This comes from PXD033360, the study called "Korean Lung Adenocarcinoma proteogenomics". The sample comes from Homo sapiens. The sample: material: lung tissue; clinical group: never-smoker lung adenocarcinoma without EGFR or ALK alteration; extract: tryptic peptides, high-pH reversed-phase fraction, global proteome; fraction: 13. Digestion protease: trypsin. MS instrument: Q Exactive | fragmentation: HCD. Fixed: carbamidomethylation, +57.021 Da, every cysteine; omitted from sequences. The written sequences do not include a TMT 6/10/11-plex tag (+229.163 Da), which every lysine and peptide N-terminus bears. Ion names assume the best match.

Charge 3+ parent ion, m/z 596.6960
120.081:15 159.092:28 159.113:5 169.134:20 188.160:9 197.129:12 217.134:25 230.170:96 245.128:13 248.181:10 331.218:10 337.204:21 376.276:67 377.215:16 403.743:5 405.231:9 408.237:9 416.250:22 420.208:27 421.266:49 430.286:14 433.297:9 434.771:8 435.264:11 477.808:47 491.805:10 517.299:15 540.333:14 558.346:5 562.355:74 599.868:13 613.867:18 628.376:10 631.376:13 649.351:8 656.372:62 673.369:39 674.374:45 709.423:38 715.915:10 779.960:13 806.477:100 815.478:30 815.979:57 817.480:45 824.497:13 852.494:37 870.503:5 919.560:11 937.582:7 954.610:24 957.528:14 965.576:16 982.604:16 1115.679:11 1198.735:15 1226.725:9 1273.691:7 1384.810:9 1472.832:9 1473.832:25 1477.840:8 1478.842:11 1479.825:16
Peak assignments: 376.28 is y1, 562.36 is y2, 709.42 is y3, 806.48 is y4, 403.74 is y4++, 919.56 is y5, 1115.68 is y7, 558.35 is y7++, 416.25 is b1, 517.30 is b2, 337.20 is b3++, 435.26 is b5++, 982.60 is b6, 491.81 is b6++, 540.33 is b7++, 1226.73 is b8, 613.87 is b8++, 656.37 is b3-NH3, 377.22 is b4-NH3++, 852.49 is b5-NH3, 965.58 is b6-NH3, 954.61 is a6, 1198.74 is a8, 169.13 is internal-PV-CO, 197.13 is internal-PV, 217.13 is internal-PF-CO, 245.13 is internal-PF, 120.08 is immonium F, 159.09 is immonium W, 230.17 is tag ion
Interpretation: WTRPVLPFWK (99%)
Molecular formula: C84[13C]8H136N18[15N]2O16; Calculated monoisotopic mass: 1787.0652 Da; Precursor error: +0.5 ppm; Backbone bonds with an ion: 8 of 9; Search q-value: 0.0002; Source protein: Sterol 26-hydroxylase, mitochondrial (CYP27A1, Q02318); Location: 260-269; Neutral mass: 1787.066 Da; Residues whose order the peaks leave open: P4-V5